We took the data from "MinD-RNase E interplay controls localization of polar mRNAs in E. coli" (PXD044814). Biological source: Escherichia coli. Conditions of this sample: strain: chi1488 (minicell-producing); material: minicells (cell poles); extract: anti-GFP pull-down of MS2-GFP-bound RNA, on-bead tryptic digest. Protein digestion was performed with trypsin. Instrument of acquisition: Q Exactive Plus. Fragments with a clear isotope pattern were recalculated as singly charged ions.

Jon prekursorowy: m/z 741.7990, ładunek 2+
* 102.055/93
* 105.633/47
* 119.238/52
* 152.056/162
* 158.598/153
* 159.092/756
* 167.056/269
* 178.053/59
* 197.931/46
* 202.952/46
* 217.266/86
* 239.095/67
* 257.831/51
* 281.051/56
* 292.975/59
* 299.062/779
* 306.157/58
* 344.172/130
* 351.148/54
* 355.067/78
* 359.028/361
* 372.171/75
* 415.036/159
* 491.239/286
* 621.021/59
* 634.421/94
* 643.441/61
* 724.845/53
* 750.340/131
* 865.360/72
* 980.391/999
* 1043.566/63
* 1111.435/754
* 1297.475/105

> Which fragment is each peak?
y2 +MR 306.157, y4 +GQ 491.239, y6 +C[Carbamidomethyl]V 750.340, y7 +D 865.360, y8 +D 980.391, y9 +M 1111.435, b4 372.171, a4 344.172, immonium W 159.092

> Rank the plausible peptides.
GGAWMDDC[Carbamidomethyl]VGQMR
Estimated confidence: secure, 99%

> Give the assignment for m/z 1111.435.
At m/z 1111.435: y9, corresponding to the last 9 residues (MDDCVGQMR), charge 1+.

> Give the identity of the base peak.
That's y8 at m/z 980.391, in other words the last 8 residues (DDCVGQMR), charge 1+.

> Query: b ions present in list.
b4.

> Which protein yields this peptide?
Oligopeptidase A (prlC, P27298), residues 419 to 431.